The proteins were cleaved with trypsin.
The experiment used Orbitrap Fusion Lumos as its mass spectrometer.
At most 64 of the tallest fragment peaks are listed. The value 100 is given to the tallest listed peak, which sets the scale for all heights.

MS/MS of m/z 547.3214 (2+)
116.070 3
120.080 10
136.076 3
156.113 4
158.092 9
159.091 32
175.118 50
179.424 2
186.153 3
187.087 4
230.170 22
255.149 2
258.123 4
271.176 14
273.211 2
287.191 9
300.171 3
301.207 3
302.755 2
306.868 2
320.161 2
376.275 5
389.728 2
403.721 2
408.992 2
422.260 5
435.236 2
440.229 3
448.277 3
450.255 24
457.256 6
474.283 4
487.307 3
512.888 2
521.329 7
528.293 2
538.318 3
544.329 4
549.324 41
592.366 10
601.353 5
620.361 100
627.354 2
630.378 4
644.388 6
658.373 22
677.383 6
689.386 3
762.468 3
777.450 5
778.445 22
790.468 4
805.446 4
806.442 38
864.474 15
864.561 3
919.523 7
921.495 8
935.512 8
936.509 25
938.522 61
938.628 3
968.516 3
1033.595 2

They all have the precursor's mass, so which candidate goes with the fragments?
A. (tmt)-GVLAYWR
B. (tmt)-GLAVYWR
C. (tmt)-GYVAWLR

C - (tmt)-GYVAWLR.

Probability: 98%
Interpreted peaks:
- 136.076: immonium Y
- 158.092: y1-NH3
- 159.091: immonium W
- 175.118: y1
- 230.170: tag ion
- 258.123: int AW
- 271.176: y2-NH3
- 287.191: b1
- 300.171: int WL
- 422.260: a2
- 450.255: b2
- 457.256: y3-NH3
- 474.283: y3
- 521.329: a3
- 528.293: y4-NH3
- 538.318: parent-H2O 2+
- 549.324: b3
- 592.366: a4
- 620.361: b4
- 644.388: y5
- 778.445: a5
- 806.442: b5
- 919.523: b6